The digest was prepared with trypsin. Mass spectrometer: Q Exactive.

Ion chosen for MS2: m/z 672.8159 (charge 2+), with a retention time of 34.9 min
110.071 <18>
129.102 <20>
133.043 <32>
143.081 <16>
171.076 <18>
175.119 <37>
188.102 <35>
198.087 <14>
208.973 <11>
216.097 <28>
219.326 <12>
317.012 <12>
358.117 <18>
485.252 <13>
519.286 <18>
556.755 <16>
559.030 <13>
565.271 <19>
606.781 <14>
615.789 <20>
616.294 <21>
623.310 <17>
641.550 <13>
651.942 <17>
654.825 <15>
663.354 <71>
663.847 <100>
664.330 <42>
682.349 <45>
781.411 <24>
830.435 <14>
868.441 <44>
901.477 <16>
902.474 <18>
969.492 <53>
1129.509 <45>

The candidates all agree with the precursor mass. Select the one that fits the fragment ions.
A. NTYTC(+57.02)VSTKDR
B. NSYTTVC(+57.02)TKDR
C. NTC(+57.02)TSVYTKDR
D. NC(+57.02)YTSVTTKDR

Option C: NTC(+57.02)TSVYTKDR.

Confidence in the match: confident
Annotated peaks: 133.043 (immonium C(cam)), 175.119 (y1), 188.102 (a2), 198.087 (b2-H2O), 216.097 (b2), 358.117 (b3-H2O), 485.252 (y8 2+), 519.286 (y4), 556.755 (y9-NH3 2+), 565.271 (y9 2+), 606.781 (y10-H2O 2+), 615.789 (y10 2+), 616.294 (y10 2+ isotope), 664.330 (y5-H2O), 682.349 (y5), 781.411 (y6), 868.441 (y7), 969.492 (y8), 1129.509 (y9)